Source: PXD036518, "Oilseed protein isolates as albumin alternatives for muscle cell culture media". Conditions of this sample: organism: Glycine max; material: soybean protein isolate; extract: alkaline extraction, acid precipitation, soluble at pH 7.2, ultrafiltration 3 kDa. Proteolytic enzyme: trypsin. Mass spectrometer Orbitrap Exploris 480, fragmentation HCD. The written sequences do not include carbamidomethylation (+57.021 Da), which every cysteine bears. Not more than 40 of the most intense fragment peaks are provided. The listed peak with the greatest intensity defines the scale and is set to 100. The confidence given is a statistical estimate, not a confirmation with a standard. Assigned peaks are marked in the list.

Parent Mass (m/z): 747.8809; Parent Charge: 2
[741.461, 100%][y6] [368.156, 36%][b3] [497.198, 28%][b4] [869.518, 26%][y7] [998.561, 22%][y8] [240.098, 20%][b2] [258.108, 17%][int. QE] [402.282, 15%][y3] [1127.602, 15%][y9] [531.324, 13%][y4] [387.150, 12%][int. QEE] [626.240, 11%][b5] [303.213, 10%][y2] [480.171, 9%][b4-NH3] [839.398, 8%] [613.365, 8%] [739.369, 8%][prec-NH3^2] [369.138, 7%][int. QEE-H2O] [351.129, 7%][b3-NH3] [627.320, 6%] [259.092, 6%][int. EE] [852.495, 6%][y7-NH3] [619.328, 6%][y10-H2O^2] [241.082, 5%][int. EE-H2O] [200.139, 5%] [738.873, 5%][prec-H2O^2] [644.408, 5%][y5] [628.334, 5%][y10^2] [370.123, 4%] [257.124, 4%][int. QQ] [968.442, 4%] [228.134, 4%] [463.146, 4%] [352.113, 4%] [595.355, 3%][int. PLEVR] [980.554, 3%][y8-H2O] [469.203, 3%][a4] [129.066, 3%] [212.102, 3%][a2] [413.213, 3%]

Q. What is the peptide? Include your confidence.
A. [Gln->pyro-Glu]-QQQEEQPLEVRK
ID confidence: very strong, 99%

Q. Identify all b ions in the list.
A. b2, b3, b4 and b5.

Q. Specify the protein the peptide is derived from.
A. Beta-conglycinin alpha subunit 1 (CG-3, P0DO16, Glycine max), residues 484 to 495 (other genes whose proteins hold it: 11).

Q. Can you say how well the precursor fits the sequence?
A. Since the calculated m/z is 747.8810, the error works out to -0.1 ppm.